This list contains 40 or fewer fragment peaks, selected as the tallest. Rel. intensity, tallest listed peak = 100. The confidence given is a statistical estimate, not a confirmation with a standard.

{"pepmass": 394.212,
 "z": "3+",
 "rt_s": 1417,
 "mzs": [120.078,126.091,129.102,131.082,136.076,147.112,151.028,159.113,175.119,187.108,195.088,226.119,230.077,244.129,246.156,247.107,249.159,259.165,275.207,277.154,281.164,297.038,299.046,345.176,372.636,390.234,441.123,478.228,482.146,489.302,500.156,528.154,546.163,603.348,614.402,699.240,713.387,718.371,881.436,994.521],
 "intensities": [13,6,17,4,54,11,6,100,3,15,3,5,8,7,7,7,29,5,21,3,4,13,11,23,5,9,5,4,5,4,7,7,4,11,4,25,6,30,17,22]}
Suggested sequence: SVLYDNVDKK
Probability: 99%
PTMs: none
Explained intensity: 66%
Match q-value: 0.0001
From protein: DNA/RNA-binding protein ALBA4 (ALBA4, A0A5K1K8Y8)
Order not fixed by the main ion series: S1-V2
Peak labels:
- a2, 159.11
- immonium Y, 136.08
- y6, 718.37
- internal LY-CO, 249.16
- y8, 994.52
- y2, 275.21
- y1-H2O, 129.10
- y7, 881.44
- b2, 187.11
- y1, 147.11
- y5, 603.35
- y3, 390.23
- internal DN, 230.08
- internal DK, 244.13
- y4, 489.30
- internal LY, 277.15

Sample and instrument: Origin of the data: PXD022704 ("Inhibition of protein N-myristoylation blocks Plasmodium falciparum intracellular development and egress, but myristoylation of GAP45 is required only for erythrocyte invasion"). The origin of the sample is Plasmodium falciparum 3D7. Sample conditions: strain: 3D7; material: schizont-stage parasites (saponin-lysed infected erythrocytes); treatment: vehicle (DMSO); time: 11 hours labelling, 34 to 45 hours post-invasion; medium: RPMI 1640 with Albumax II; extract: YnMyr-labelled proteins, neutravidin enriched. Digest: trypsin. Spectra from Q Exactive.